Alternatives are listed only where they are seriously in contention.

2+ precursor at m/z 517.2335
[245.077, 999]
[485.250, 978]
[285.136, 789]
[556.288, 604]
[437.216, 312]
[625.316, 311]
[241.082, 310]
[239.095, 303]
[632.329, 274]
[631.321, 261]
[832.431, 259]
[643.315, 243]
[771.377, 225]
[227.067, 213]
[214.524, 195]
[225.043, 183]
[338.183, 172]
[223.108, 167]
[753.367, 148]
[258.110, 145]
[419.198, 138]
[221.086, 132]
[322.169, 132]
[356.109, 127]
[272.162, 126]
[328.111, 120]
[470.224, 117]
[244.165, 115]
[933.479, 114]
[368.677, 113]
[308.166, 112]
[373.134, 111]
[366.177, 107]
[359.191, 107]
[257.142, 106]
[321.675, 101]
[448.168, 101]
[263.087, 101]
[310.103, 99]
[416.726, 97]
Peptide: FHK[Lactyl]ASQED
Confidence in the match: probable, 90%
Molecular formula: C44H64N12O17
Mass error: +1.2 ppm
Matched intensity: 58%
From protein: Nucleolar protein 56 (NOP56, O00567)
Position in protein: 587-594
Organism: Homo sapiens
Measured neutral mass: 1032.452 Da
Order taken from the database: F1-H2, E7-D8
Fragment assignments:
y2: 263.087
b2: 285.136
b3: 485.250
b4: 556.288
b5: 643.315
b5^2: 322.169
b6: 771.377
y2-H2O: 245.077
y3-H2O: 373.134
b5-H2O: 625.316
b6-H2O: 753.367
a2: 257.142
internal-K[Lactyl]A-CO: 244.165
internal-QE: 258.110
internal-K[Lactyl]A: 272.162
internal-HK[Lactyl]: 338.183
internal-K[Lactyl]AS: 359.191

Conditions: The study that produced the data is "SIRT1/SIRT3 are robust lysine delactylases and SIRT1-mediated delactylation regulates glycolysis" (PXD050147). The analysed material came from Homo sapiens. Conditions of this sample: strain: HepG2; material: cells; health: hepatoblastoma; genotype: wild type; extract: lysine lactylation peptide enrichment (pan anti-Kla). The proteins underwent trypsin digestion. Fragmentation: HCD; instrument: Q Exactive HF.